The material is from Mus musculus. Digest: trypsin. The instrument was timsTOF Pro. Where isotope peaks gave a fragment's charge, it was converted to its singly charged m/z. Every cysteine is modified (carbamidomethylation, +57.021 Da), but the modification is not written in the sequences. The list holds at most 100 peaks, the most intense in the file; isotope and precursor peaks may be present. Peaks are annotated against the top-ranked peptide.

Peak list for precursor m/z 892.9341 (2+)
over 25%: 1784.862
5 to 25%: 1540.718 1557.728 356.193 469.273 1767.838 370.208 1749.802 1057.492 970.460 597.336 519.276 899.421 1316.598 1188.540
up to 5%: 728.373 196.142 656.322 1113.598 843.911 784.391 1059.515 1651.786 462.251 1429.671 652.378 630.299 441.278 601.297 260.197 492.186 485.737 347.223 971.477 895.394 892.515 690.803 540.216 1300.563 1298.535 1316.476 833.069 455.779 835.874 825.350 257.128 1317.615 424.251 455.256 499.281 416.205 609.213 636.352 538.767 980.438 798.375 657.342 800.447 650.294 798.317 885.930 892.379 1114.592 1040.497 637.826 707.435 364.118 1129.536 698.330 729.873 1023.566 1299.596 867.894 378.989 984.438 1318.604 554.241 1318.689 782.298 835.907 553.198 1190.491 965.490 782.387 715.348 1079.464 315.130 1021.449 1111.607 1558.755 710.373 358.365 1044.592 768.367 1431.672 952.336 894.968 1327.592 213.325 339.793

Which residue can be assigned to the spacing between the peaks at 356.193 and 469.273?
The residue mass of leucine or isoleucine (L/I) is 113.084, which matches the gap of 113.080.

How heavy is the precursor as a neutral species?
In daltons, 1783.854, from (m/z − 1.00728) × 2.

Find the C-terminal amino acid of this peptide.
That is lysine (K).

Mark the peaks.
260.197	y2 +LK
347.223	y3 +S
462.251	y4 +D
519.276	y5 +G
784.391	y7 +QH
899.421	y8 +D
970.460	y9 +A
485.737	y9²⁺
1057.492	y10 +S
1188.540	y11 +M
1316.598	y12 +Q
1429.671	y13 +L
715.348	y13²⁺
1557.728	y14 +Q
356.193	b3 +VQQ
469.273	b4 +L
597.336	b5 +Q
728.373	b6 +M
1129.536	b10
650.294	y12-NH3²⁺
1540.718	y14-NH3
710.373	b6-H2O
798.375	b7-NH3
984.438	b9-NH3
1784.862	precursor
315.130	int(ADQ)
370.208	int(QQL)

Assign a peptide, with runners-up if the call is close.
VQQLQMSADQHGDSLK - 99%

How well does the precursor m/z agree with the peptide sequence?
Theory gives m/z 892.9334; the error is then +0.8 ppm.

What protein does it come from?
Keratin, type II cytoskeletal 4 (Krt4, P07744), residues 343 to 358.